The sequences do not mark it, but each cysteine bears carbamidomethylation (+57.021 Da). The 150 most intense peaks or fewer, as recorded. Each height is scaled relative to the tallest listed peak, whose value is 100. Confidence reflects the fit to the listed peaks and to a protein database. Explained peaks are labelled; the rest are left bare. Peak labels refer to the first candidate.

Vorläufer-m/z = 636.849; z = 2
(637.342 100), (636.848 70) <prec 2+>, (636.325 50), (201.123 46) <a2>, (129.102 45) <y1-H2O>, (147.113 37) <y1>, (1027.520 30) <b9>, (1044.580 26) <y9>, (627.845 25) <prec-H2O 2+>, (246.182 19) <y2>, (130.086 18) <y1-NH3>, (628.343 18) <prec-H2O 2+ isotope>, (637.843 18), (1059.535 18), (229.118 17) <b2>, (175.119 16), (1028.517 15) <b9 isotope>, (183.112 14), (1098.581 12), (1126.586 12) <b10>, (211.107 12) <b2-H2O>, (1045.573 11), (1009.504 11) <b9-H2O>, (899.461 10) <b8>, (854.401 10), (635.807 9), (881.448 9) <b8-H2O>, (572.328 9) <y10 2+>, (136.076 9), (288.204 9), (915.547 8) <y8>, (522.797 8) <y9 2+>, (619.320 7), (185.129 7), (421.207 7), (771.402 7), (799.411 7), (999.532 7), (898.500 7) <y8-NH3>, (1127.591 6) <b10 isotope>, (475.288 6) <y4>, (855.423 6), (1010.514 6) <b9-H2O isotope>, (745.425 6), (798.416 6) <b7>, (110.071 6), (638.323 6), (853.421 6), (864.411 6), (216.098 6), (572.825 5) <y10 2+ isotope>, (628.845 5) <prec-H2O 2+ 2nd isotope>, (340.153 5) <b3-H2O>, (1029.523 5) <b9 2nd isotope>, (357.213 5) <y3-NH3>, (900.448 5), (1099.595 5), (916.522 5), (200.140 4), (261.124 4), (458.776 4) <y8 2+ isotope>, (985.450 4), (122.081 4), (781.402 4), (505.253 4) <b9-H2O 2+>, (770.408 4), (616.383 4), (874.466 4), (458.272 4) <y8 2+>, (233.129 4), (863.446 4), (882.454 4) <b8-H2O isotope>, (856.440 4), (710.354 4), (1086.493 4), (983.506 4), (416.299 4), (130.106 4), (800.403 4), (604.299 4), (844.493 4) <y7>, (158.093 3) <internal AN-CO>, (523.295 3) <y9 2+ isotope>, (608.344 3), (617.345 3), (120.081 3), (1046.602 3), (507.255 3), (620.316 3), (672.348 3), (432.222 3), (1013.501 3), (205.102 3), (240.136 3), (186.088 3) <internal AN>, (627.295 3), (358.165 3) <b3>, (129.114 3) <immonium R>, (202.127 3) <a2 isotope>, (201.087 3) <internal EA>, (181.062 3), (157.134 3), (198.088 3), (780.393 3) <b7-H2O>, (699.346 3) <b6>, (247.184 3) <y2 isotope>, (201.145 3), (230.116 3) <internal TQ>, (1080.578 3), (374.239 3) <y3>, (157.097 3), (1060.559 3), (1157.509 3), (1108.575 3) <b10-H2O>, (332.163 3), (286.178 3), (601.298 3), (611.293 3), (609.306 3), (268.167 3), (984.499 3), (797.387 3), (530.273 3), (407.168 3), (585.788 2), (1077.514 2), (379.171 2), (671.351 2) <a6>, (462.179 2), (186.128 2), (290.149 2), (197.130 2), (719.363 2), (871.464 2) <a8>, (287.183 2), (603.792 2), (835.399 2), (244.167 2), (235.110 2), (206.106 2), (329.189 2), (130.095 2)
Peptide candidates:
  EVEANRVTQVK [99%]
Modified residues: none
Elemental formula: C53H93N17O19
Intensity explained: 50%
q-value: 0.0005
Precursor neutral mass: 1271.683 Da
Specificity: one end was not made by the enzyme
Stretches of unproven order: N5-R6

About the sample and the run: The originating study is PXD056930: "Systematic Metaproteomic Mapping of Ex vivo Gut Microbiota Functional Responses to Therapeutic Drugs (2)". Recorded for this sample: organism: human gut metagenome; material: feces (ex vivo cultured gut microbiota). The peptides come from proteins digested with trypsin. MS/MS on Orbitrap Exploris 480, fragmentation by HCD.